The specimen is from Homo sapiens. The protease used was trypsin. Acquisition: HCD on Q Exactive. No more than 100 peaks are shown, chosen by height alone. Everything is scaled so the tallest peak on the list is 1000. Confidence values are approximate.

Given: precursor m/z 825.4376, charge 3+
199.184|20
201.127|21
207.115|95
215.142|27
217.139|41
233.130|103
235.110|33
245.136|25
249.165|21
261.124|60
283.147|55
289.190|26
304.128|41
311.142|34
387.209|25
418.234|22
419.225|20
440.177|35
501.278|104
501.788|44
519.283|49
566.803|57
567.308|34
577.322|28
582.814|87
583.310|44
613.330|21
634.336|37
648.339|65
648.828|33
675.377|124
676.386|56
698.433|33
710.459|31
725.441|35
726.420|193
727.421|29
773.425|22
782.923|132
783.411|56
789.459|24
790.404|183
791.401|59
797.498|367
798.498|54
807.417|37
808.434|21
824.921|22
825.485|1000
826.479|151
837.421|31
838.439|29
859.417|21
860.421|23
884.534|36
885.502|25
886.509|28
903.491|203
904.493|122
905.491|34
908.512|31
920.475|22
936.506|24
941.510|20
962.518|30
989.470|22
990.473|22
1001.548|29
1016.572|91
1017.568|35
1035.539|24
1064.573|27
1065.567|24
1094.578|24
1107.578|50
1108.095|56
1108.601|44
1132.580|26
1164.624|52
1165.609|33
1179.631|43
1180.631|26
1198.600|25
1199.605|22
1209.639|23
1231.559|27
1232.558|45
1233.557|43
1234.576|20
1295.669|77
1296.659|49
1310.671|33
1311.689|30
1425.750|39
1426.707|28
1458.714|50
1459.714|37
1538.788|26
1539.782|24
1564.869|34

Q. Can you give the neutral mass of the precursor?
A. It is 2473.291 Da, since (m/z − 1.00728) × 3 gives that value.

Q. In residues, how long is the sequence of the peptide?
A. 23 amino acid residues.

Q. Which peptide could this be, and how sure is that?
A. YPPASLHAVLDMYLLDGVTEAAK
Chance of being right: 99%

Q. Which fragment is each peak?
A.
201.127,y2-NH3
233.130,a2
261.124,b2
289.190,y3
418.234,y4
419.225,b8++
501.278,y5-H2O
519.283,y5
582.814,b11++
583.310,b11++ iso1
648.339,b12++
675.377,y7
676.386,y7 iso1
790.404,y8
791.401,y8 iso1
837.421,b8
903.491,y9
904.493,y9 iso1
905.491,y9 iso2
908.512,a9
936.506,b9
1016.572,y10
1017.568,y10 iso1
1107.578,y21++
1164.624,b11
1179.631,y11
1180.631,y11 iso1
1295.669,b12
1310.671,y12
1458.714,b13
1459.714,b13 iso1
1538.788,y14
1539.782,y14 iso1

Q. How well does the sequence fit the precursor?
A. Theory gives m/z 825.4260; the error is then +14.0 ppm.

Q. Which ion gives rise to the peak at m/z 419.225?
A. That peak, m/z 419.225, is b8++: the first 8 residues (YPPASLHA), charge 2+.

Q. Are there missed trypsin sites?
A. None present.